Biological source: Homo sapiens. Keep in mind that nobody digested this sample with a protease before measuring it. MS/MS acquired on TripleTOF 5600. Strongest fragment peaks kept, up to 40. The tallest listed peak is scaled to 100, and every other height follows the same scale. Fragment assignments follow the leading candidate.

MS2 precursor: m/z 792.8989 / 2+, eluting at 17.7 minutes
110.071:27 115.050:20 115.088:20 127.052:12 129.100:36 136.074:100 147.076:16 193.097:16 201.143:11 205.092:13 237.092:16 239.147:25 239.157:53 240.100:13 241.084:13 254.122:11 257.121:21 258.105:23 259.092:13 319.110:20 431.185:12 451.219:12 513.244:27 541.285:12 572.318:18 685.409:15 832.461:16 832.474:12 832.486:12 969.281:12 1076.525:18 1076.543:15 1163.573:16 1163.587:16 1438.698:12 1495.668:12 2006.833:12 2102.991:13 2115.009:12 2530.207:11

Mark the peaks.
mz,ion
147.076,y1
257.121,y2-H2O
258.105,y2-NH3
572.318,b5
685.409,b6
832.474,b7
1076.543,b9
1163.573,b10
1438.698,b12

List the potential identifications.
VSRQTLFEDSFQQ - 0.99

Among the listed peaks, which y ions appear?
y1.